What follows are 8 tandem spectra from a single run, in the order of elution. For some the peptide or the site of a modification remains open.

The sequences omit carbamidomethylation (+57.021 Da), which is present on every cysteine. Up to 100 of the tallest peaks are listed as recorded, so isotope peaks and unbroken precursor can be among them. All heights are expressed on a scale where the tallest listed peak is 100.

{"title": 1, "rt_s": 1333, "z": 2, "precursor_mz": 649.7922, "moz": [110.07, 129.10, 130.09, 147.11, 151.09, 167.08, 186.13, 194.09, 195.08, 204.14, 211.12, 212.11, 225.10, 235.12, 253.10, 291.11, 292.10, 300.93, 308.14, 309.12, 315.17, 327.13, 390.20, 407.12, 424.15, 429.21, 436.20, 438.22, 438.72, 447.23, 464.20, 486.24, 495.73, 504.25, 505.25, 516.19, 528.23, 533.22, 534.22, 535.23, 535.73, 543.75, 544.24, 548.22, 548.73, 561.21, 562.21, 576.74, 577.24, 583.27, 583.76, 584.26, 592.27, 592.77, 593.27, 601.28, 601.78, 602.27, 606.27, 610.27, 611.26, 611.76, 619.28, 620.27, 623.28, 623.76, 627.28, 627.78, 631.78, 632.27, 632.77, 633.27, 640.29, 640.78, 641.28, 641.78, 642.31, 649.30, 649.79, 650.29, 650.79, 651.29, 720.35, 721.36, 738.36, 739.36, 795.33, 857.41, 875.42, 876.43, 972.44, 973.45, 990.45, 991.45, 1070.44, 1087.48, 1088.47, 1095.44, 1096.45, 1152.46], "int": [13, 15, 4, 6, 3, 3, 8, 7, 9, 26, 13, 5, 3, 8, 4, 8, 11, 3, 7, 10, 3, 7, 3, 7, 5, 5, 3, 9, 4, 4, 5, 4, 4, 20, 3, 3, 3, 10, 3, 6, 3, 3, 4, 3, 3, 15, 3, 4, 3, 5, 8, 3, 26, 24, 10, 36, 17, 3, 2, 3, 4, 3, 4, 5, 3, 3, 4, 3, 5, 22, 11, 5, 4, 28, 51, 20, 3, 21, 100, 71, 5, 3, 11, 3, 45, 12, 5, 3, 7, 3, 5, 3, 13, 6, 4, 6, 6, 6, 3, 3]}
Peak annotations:
- H immonium, 110.07
- y1-H2O, 129.10
- y1-NH3, 130.09
- y1, 147.11
- b2-H2O, 309.12
- b2, 327.13
- y3, 390.20
- a3, 436.20
- b3, 464.20
- b8^2, 576.74
- b8^2+i, 577.24
- b4-H2O, 632.27
- precursor-H2O^2, 640.78
- precursor-NH3^2, 641.28
- precursor-NH3^2+i, 641.78
- precursor^2, 649.79
- precursor^2+i, 650.29
- precursor^2+2i, 650.79
- precursor^2+3i, 651.29
- y7, 972.44
- y7+i, 973.45
- b8, 1152.46
What it could be: {"YYHWQMENK": 0.70, "something else": 0.30}

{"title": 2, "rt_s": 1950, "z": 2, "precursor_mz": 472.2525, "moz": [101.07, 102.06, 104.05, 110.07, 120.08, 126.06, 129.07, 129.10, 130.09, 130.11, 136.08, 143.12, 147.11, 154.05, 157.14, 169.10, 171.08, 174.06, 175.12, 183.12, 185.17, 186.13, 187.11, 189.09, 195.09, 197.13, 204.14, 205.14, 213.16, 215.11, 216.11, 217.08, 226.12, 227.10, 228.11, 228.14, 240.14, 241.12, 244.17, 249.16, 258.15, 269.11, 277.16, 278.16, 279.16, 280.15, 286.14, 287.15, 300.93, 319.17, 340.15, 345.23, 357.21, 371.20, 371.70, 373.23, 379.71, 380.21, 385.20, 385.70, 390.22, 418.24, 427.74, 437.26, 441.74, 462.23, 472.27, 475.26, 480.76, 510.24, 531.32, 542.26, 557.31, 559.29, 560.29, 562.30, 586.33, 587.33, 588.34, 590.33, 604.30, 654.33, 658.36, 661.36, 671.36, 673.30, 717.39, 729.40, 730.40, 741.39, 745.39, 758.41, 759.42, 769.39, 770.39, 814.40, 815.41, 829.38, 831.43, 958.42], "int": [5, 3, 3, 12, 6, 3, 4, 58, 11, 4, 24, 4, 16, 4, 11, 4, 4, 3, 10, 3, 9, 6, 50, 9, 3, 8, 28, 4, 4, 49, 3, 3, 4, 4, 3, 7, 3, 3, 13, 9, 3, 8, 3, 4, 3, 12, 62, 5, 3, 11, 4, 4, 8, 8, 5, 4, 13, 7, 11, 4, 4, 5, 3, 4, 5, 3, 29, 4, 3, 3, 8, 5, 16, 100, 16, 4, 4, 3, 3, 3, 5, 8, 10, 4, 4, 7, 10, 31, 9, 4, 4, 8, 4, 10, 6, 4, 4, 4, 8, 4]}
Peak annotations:
- E immonium, 102.06
- y1, 175.12
- a2, 187.11
- b2, 215.11
- b2+i, 216.11
- a3, 258.15
- y5^2, 280.15
- b3, 286.14
- b3+i, 287.15
- y4, 462.23
- y5-NH3, 542.26
- y5, 559.29
- y5+i, 560.29
- y6, 658.36
- y7, 729.40
- y7+i, 730.40
- b8, 769.39
- b8+i, 770.39
What it could be: {"DVAVPGTER": 0.99}

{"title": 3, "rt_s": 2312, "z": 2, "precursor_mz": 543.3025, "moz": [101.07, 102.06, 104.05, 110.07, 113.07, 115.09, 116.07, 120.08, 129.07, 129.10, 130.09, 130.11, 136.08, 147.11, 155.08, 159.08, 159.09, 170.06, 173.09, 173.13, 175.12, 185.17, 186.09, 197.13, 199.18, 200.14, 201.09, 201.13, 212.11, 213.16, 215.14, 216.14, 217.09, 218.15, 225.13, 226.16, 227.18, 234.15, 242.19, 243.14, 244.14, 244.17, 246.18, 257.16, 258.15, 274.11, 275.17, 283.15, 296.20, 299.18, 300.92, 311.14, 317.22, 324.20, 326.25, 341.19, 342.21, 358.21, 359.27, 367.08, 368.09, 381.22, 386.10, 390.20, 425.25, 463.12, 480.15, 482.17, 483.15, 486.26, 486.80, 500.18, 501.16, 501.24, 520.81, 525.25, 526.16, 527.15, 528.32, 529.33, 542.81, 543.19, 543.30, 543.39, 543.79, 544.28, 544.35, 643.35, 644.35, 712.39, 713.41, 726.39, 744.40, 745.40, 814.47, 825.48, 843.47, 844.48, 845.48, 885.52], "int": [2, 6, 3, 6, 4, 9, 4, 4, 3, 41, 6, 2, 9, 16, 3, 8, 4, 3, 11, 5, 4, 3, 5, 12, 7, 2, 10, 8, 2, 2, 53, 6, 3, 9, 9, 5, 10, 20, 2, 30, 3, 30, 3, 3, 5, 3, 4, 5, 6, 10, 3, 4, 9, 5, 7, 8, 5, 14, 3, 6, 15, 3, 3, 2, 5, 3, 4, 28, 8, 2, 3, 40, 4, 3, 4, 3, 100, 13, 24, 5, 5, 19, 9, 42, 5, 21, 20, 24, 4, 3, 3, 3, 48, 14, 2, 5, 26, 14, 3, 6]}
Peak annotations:
- Q immonium, 101.07
- E immonium, 102.06
- y1-H2O, 129.10
- y1-NH3, 130.09
- y1-H2O+i, 130.11
- y1, 147.11
- a2, 173.09
- b2, 201.09
- y2-H2O, 226.16
- y2, 244.17
- precursor^2, 543.30
- y7, 814.47
- y8, 885.52
What it could be: {"AEATDQILPK": 0.90}

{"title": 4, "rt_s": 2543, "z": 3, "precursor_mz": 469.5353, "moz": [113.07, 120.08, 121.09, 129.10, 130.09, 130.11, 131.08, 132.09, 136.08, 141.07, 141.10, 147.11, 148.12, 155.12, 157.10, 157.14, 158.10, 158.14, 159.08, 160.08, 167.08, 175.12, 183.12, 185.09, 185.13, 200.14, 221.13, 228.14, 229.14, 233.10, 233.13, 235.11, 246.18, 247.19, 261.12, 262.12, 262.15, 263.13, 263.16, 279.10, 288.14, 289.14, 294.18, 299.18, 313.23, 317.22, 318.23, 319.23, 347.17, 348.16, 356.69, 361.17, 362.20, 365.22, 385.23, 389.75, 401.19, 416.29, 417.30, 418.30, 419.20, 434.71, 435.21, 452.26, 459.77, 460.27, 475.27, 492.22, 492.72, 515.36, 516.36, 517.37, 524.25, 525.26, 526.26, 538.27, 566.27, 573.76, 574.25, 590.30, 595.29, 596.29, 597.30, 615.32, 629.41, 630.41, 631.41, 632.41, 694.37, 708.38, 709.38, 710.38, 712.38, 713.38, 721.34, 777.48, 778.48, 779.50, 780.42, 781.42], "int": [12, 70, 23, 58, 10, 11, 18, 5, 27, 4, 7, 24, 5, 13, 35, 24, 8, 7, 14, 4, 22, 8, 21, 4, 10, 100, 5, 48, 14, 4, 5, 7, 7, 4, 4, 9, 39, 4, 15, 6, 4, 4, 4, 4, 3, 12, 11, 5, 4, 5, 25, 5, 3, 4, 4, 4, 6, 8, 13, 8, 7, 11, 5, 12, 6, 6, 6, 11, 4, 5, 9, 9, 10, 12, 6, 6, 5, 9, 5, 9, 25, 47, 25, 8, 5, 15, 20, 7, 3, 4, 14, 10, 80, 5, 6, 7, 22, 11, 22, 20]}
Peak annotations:
- F immonium, 120.08
- Y immonium, 136.08
- y1, 175.12
- a2, 233.10
- y3, 347.17
- y6^2, 361.17
- y7^2, 434.71
- y7^2+i, 435.21
- y4, 475.27
- y8^2, 492.22
- y8^2+i, 492.72
- y9^2, 573.76
- y9^2+i, 574.25
- y5, 590.30
- y6, 721.34
What it could be: {"EMYDFMDKGDR": 0.90}
Another precursor seems to contribute: NIPYSAFK [z=2] - y1 147.11, b2 228.14, y2 294.18, y3 365.22, y4 452.26, y5 615.32, y6 712.38

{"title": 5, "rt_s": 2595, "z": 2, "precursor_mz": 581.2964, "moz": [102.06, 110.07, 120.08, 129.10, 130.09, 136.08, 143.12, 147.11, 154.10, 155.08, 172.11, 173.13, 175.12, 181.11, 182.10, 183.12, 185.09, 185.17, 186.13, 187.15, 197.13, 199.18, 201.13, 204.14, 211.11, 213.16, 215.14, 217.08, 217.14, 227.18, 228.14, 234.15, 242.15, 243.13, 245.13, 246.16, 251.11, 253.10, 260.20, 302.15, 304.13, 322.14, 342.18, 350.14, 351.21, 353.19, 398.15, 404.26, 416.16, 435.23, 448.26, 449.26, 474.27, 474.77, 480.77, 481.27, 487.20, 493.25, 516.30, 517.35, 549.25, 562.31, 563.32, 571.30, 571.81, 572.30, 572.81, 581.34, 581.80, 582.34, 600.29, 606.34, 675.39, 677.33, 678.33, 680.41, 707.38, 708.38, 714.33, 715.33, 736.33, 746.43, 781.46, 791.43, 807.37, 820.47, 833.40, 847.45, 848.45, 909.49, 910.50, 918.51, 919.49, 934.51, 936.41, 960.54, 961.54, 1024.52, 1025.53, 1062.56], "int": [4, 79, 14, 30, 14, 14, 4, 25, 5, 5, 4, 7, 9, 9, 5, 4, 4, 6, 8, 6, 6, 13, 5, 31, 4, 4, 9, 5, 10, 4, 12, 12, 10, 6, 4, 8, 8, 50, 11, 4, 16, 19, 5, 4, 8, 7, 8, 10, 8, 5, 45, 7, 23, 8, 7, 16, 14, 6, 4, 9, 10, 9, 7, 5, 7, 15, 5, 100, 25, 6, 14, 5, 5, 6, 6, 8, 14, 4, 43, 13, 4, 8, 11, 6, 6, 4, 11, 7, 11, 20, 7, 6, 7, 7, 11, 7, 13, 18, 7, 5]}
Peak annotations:
- H immonium, 110.07
- F immonium, 120.08
- y1-H2O, 129.10
- y1-NH3, 130.09
- Y immonium, 136.08
- y1, 147.11
- y2-H2O, 186.13
- y2, 204.14
- int(PF-CO), 217.14
- int(PF), 245.13
- b2, 253.10
- int(PFG), 302.15
- int(DYA), 350.14
- y3, 351.21
- b3-H2O, 398.15
- b3, 416.16
- y4, 448.26
- y4+i, 449.26
- b4, 487.20
- y5, 562.31
- b5, 600.29
- y6, 675.39
- b6, 714.33
- b6+i, 715.33
- y7, 746.43
- y8, 909.49
- y8+i, 910.50
- y9, 1024.52
- y9+i, 1025.53
What it could be: {"HDYALNPFGK": 0.99}
Another precursor seems to contribute: LNNITITGGMK [z=2] - b2 228.14, b3 342.18, y5 493.25, y6 606.34, y7 707.38, y8 820.47, y9 934.51

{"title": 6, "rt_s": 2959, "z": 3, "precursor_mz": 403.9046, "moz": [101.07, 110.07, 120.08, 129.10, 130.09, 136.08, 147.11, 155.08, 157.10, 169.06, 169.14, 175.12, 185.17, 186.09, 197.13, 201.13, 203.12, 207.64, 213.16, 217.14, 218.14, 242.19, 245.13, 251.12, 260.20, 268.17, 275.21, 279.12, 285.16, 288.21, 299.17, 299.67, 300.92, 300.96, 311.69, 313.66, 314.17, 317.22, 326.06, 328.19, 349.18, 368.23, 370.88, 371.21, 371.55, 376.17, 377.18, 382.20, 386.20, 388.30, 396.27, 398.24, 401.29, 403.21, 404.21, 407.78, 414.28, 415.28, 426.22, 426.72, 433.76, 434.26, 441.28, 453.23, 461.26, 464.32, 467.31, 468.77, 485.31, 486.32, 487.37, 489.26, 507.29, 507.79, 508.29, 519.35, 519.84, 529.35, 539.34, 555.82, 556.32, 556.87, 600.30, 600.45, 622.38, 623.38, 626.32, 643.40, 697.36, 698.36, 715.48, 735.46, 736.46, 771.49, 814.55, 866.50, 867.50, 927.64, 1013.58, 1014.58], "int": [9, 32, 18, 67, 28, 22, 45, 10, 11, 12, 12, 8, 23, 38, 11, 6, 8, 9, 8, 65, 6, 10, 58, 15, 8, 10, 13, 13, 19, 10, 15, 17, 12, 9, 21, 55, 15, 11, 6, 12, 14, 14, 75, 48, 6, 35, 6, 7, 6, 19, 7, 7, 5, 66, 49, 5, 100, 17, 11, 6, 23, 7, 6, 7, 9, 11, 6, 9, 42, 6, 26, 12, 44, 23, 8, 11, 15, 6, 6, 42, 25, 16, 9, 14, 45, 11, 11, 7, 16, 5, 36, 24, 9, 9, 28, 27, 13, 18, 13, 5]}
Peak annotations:
- H immonium, 110.07
- F immonium, 120.08
- y1-H2O, 129.10
- y1-NH3, 130.09
- y1, 147.11
- a2, 169.14
- b2, 197.13
- y4^2, 207.64
- y2-H2O, 242.19
- y2, 260.20
- int(PGL), 268.17
- y6^2, 311.69
- y3, 317.22
- y7^2, 368.23
- y10^3, 370.88
- y10^3+i, 371.21
- y10^3+2i, 371.55
- int(PFM), 376.17
- int(PFM)+i, 377.18
- int(MIH), 382.20
- y4-H2O, 396.27
- y4, 414.28
- y4+i, 415.28
- y8^2, 433.76
- y8^2+i, 434.26
- int(MIHA), 453.23
- y5, 485.31
- y5+i, 486.32
- int(PFMI), 489.26
- y9^2, 507.29
- y9^2+i, 507.79
- y9^2+2i, 508.29
- y10^2, 555.82
- y10^2+i, 556.32
- y6, 622.38
- y6+i, 623.38
- int(PFMIH), 626.32
- int(PFMIHA), 697.36
- int(PFMIHA)+i, 698.36
- y7, 735.46
- y8, 866.50
- y9, 1013.58
What it could be: {"VPFMIHAPGLK": 0.99}
Another precursor seems to contribute: VGQLVDIVLKK [z=3] - b2 157.10, y2 275.21, b3 285.16, y3 388.30, b4 398.24, y4 487.37, y5 600.45, y6 715.48, y7 814.55, y8 927.64

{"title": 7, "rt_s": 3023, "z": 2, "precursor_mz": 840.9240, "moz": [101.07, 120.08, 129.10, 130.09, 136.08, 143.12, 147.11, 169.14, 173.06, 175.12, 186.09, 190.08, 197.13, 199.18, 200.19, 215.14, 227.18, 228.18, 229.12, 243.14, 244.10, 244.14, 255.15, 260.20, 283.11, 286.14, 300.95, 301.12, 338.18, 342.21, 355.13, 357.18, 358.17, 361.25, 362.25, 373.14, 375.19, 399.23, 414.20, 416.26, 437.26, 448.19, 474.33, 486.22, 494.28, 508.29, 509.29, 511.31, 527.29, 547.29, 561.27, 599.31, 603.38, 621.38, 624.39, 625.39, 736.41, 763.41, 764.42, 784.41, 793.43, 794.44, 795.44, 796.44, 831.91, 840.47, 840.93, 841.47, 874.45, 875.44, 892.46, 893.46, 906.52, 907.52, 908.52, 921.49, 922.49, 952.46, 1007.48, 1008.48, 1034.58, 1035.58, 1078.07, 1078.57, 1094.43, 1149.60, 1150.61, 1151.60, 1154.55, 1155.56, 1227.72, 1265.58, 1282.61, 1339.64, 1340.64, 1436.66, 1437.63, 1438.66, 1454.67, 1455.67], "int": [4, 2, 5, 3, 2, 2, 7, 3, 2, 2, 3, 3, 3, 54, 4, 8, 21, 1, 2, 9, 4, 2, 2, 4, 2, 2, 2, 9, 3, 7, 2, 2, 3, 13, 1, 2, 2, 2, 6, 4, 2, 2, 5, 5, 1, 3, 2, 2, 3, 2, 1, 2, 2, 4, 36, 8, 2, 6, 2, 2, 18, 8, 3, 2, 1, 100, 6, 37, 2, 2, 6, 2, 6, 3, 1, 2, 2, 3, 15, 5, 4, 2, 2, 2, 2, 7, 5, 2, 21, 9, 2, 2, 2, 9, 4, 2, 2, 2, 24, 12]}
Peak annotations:
- Q immonium, 101.07
- F immonium, 120.08
- y1-H2O, 129.10
- y1-NH3, 130.09
- y1, 147.11
- int(DG), 173.06
- int(GQ), 186.09
- int(IT-H2O), 197.13
- a2, 199.18
- a2+i, 200.19
- int(IT), 215.14
- b2, 227.18
- b2+i, 228.18
- int(ID), 229.12
- int(EI), 243.14
- int(EI)+i, 244.14
- y2, 260.20
- int(IDG), 286.14
- int(DGQ), 301.12
- b3, 342.21
- y3, 361.25
- y3+i, 362.25
- b4, 399.23
- int(IDGQ), 414.20
- int(DGQF), 448.19
- y4, 474.33
- b5, 527.29
- y5, 603.38
- y6, 763.41
- y6+i, 764.42
- precursor-H2O^2, 831.91
- y7-H2O, 874.45
- y7-H2O+i, 875.44
- y7, 892.46
- y7+i, 893.46
- y8, 1007.48
- y8+i, 1008.48
- y9, 1154.55
- y9+i, 1155.56
- y10-NH3, 1265.58
- y10, 1282.61
- y11, 1339.64
- y11+i, 1340.64
- y12-H2O, 1436.66
- y12, 1454.67
- y12+i, 1455.67
What it could be: {"IIDGQFDECEITLK": 0.99}

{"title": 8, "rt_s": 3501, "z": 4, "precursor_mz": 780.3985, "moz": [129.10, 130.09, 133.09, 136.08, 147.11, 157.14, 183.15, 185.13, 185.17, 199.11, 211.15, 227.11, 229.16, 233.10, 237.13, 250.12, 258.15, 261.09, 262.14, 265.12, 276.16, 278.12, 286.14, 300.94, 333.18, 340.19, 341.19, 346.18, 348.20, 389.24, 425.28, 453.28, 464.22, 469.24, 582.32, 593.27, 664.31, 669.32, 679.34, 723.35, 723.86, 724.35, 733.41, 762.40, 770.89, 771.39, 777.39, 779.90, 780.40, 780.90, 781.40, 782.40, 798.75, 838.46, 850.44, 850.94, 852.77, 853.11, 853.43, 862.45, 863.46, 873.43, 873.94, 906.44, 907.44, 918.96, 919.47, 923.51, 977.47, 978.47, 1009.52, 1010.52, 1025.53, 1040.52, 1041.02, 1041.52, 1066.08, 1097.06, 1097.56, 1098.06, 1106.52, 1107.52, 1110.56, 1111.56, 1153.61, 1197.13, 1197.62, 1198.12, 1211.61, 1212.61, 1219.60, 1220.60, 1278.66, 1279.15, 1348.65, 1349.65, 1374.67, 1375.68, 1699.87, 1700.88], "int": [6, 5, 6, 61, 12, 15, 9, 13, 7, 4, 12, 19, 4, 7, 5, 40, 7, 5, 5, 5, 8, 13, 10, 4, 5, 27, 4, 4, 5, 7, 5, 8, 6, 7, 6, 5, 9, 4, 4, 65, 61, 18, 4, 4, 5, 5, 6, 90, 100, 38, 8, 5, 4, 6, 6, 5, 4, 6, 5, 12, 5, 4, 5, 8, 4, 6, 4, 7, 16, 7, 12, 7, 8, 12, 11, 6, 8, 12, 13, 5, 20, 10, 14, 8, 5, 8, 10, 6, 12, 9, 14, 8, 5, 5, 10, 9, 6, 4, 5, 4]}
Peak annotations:
- y1-H2O, 129.10
- y1-NH3, 130.09
- Y immonium, 136.08
- y1, 147.11
- a2, 250.12
- y2-H2O, 258.15
- b2-NH3, 261.09
- y2, 276.16
- b2, 278.12
- int(DGL), 286.14
- int(AYL), 348.20
- y14^2, 850.44
- y14^2+i, 850.94
- y21^3, 852.77
- y21^3+i, 853.11
- y15^2, 918.96
- y15^2+i, 919.47
- y8, 1025.53
- y17^2, 1040.52
- y17^2+i, 1041.02
- y17^2+2i, 1041.52
- y18^2, 1097.06
- y18^2+i, 1097.56
- y18^2+2i, 1098.06
- y19^2, 1153.61
- y20^2, 1197.13
- y21^2, 1278.66
- y21^2+i, 1279.15
- y14, 1699.87
- y14+i, 1700.88
What it could be: {"NYDGLYSIIGWHPTEAYLYTDKIEEK": 0.90}
Another precursor seems to contribute: IPEIEAEIAEMADK [z=2] - b2 211.15, y2 262.14, y3 333.18, b3 340.19, b4 453.28, y4 464.22, b5 582.32, y5 593.27, y6 664.31, y7 777.39, b7 782.40, y8 906.44, y9 977.47, y10 1106.52, y11 1219.60, y12 1348.65

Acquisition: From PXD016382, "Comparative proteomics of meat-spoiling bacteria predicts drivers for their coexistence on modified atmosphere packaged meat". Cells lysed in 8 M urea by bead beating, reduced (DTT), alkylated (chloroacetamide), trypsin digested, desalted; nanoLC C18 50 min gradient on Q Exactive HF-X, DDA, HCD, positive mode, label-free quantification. Proteins were subjected to digestion with trypsin. Setup: Q Exactive HF-X, HCD.